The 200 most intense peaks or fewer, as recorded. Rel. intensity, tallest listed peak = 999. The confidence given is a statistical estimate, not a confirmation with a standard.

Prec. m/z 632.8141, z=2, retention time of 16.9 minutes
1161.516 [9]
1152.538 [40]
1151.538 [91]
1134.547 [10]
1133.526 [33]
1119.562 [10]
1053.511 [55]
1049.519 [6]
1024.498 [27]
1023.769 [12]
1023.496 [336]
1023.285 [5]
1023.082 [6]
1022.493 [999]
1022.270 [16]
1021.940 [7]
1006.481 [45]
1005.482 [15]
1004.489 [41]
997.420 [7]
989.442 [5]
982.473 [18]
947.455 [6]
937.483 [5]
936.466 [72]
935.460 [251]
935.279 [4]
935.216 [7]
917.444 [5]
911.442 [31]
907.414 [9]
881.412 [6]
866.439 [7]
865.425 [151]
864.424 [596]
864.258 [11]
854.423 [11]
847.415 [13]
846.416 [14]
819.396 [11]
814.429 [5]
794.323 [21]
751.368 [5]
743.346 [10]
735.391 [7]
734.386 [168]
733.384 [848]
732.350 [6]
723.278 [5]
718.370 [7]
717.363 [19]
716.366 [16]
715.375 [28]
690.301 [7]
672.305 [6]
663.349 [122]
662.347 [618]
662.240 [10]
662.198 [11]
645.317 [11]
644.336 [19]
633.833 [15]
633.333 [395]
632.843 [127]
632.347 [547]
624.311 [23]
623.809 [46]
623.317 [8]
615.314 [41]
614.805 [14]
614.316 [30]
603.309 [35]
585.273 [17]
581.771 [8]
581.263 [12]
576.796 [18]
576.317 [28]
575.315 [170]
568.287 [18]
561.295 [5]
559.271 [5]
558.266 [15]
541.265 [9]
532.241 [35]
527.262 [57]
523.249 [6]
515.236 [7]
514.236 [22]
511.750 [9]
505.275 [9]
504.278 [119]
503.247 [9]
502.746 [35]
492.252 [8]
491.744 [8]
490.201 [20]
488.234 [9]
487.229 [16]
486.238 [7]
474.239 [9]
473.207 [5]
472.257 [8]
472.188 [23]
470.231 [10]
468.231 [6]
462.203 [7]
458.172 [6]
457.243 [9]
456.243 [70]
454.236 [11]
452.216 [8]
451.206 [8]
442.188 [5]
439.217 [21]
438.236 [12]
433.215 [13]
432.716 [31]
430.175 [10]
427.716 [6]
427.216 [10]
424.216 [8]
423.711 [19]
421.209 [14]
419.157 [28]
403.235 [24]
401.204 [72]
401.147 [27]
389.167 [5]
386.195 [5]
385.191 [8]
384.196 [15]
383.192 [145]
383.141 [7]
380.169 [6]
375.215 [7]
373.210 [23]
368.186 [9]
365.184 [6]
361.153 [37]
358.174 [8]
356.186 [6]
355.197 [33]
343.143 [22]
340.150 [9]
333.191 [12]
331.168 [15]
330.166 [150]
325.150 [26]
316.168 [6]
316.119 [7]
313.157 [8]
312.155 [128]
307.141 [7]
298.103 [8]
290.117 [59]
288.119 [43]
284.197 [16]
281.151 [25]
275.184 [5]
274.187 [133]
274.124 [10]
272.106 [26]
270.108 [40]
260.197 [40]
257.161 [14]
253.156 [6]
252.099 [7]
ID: LESAMASATEVR, near certain, 99%
Molecular formula: C51H89N15O20S
Share of listed intensity explained: 71%
Backbone bonds with an ion: 9 of 11
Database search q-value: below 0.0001
Protein's organism: Myxococcus xanthus
Order not fixed by the main ion series: T9-E10, V11-R12
Ion assignments: 274.19: y2; 504.28: y4; 575.32: y5; 662.35: y6; 733.38: y7; 864.42: y8; 432.72: y8(2+); 935.46: y9; 468.23: y9(2+); 1022.49: y10; 511.75: y10(2+); 1151.54: y11; 330.17: b3; 401.20: b4; 532.24: b5; 257.16: y2-NH3; 644.34: y6-H2O; 645.32: y6-NH3; 715.38: y7-H2O; 846.42: y8-H2O; 423.71: y8-H2O(2+); 917.44: y9-H2O; 1004.49: y10-H2O; 502.75: y10-H2O(2+); 1133.53: y11-H2O; 312.16: b3-H2O; 383.19: b4-H2O; 514.24: b5-H2O; 585.27: b6-H2O; 672.31: b7-H2O; 743.35: b8-H2O; 373.21: a4; 623.81: parent-H2O(2+); 270.11: int ESA-H2O; 272.11: int SAM-H2O; 274.12: int AMA; 288.12: int ESA; 290.12: int SAM; 361.15: int SAMA; 389.17: int SATE; 419.16: int ESAM; 313.16: b3-H2O iso1; 331.17: b3 iso1; 384.20: b4-H2O iso1; 424.22: y8-H2O(2+) iso1; 433.22: y8(2+) iso1; 503.25: y10-H2O(2+) iso1; 515.24: b5-H2O iso1; 576.32: y5 iso1; 624.31: parent-H2O(2+) iso1; 663.35: y6 iso1; 734.39: y7 iso1; 735.39: y7 iso2; 847.42: y8-H2O iso1; 865.43: y8 iso1; 936.47: y9 iso1; 1023.50: y10 iso1; 1024.50: y10 iso2; 1152.54: y11 iso1
Further peaks fit a co-eluting peptide: LVAAGHNPMDIK [z=2] - 260.20: y2; 284.20: b3; 717.36: y6; 854.42: y7; 911.44: y8; 982.47: y9; 1006.48: b10; 1053.51: y10; 1119.56: b11

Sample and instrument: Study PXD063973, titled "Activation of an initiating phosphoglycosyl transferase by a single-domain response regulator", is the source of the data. Source species: Myxococcus xanthus DK 1622. Sample conditions: strain: DK1622 background; material: cells. Proteolytic enzyme: trypsin. Recorded with HCD fragmentation (instrument: Orbitrap Exploris 480).